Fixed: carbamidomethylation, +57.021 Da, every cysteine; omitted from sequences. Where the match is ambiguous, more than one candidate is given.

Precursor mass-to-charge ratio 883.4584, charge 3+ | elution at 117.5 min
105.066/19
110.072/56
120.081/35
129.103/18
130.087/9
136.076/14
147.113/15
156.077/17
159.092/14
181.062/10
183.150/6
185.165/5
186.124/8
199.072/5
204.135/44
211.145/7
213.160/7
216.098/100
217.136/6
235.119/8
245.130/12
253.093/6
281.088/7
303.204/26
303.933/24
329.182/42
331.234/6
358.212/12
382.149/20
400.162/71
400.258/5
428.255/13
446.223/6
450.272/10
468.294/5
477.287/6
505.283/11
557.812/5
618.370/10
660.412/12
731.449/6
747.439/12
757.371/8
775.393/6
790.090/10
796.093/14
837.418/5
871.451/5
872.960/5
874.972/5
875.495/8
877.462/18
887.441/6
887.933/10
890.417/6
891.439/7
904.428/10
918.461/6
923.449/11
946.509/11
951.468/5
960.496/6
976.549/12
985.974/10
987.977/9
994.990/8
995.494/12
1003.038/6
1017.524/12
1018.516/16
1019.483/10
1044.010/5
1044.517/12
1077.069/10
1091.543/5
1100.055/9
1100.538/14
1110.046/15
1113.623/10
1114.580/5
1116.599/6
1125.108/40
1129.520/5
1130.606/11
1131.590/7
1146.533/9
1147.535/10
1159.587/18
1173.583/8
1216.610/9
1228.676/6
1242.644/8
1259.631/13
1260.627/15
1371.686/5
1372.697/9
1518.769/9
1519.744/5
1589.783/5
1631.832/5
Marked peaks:
ion	m/z
y(1)+ +K	147.113
y(2)+ +G	204.135
y(3)+ +V	303.204
y(4)+ +F	450.272
y(6)+ +PI	660.412
y(7)+ +S	747.439
y(8)+ +Q	875.495
y(9)+ +T	976.549
y(10)+ +H	1113.623
y(11)+ +E	1242.644
y(12)+ +E	1371.686
y(13)+ +F	1518.769
y(14)+ +I	1631.832
y(15)++ +I	872.960
y(16)++ +F	946.509
y(17)++ +L	1003.038
y(19)++ +PF	1125.108
y(20)+++ +H	796.093
b(3)+ +FDH	400.162
b(6)+ +PFL	757.371
b(7)+ +F	904.428
b(8)+ +I	1017.524
b(9)+ +I	1130.606
b(14)++	887.441
b(15)++ +Q	951.468
b(16)++ +S	994.990
b(18)++ +PI	1100.055
b(19)++ +F	1173.583
y(1)-H2O+	129.103
y(1)-NH3+	130.087
y(2)-H2O+	186.124
y(19)-NH3++	1116.599
b(3)-H2O+	382.149
b(16)-H2O++	985.974
b(18)-NH3++	1091.543
prec-H2O+++	877.462
PI-CO internal	183.150
PI internal	211.145
PF-CO internal	217.136
HP internal	235.119
PF internal	245.130
DH internal	253.093
PFL internal	358.212
PFLF internal	505.283
PFLFI internal	618.370
PFLFII internal	731.449
H immonium	110.072
F immonium	120.081
b(16)++ 13C	995.494
y(12)+ 13C	1372.697
Potential peptides:
  FDHPFLFIIFEEHTQSPIFVGK: 50%
  FDHPFLFIIFEEHTQSPLFVGK: 50%
I/L variants: identical fragment masses.
Observed mass: 2647.353 Da
Probably mixed in: SQIVMLEASAENILQQDFCHAIK, 3+, precursor 882.43. Ions: b(2)+ 216.098, b(3)+ 329.182, y(3)+ 331.234, b(4)+ 428.255, y(4)+ 468.294, y(6)+ 775.393, y(7)+ 890.417, y(9)+ 1146.533, y(10)+ 1259.631

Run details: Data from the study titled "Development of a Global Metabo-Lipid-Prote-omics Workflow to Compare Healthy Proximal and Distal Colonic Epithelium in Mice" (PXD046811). In terms of species, the sample is from Mus musculus. MTBE/MeOH/NH4Cl extraction; protein pellet lysed in urea, reduced, alkylated, trypsin digested, C18 desalted; nanoLC Q Exactive HF-X, DDA, positive mode. Experimental condition: genotype: wild type; health: healthy. The digestion used trypsin. Fragmentation by HCD; spectra measured on Q Exactive HF-X.